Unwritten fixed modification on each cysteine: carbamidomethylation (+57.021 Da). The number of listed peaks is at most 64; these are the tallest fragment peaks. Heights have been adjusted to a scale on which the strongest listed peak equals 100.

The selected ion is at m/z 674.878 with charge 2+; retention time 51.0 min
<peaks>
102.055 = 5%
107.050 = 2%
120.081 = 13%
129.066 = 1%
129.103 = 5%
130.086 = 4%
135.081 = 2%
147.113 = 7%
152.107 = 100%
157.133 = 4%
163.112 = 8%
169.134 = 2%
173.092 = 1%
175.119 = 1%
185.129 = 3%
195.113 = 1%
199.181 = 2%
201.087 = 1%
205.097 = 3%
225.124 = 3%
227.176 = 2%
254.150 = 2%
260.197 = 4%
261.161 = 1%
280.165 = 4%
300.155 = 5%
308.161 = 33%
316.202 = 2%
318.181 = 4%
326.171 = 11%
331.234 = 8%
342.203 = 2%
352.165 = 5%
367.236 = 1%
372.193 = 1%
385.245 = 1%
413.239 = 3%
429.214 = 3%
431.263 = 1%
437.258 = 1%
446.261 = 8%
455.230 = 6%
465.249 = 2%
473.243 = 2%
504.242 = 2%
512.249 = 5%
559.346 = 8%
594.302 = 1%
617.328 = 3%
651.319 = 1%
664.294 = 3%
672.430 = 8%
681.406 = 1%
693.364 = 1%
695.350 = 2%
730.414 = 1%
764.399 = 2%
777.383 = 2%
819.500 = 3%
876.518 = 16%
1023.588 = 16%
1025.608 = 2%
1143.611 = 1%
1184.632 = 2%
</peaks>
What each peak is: 147.113 [y1], 260.197 [y2], 331.234 [y3], 446.261 [y4], 559.346 [y5], 672.430 [y6], 819.500 [y7], 876.518 [y8], 1023.588 [y9], 326.171 [b2], 473.243 [b3], 129.103 [y1-18], 130.086 [y1-17], 308.161 [b2-18], 455.230 [b3-18], 512.249 [b4-18], 1184.632 [b10-18], 102.055 [a1], 157.133 [int AL-28], 185.129 [int AL], 199.181 [int LL-28], 205.097 [int FG], 227.176 [int LL], 261.161 [int FL], 300.155 [int LDA], 318.181 [int GFL], 342.203 [int LLD], 352.165 [int FGF], 413.239 [int LLDA], 431.263 [int GFLL], 465.249 [int FGFL], 120.081 [Imm-F]
Candidates: {"EK(+68.03)FGFLLDALK": 0.99}
PTMs: crotonylation on K2; Molecular formula: C66H101N13O17; Matched intensity: 55%; Cleavages seen: 9 of 10; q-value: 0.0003; Protein match: Aspartate--tRNA ligase (aspS, Q8XCI7); Protein positions: 512-522; Species: Escherichia coli; Measured neutral mass: 1347.741 Da

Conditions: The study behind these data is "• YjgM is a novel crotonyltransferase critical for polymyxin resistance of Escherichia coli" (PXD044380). Species sampled: Escherichia coli. Conditions of this sample: material: whole-cell protein; genotype: wild type; extract: crotonyl-lysine peptide enrichment. Digestion enzyme: trypsin. The fragmentation method was HCD, and the measurements were made on Q Exactive.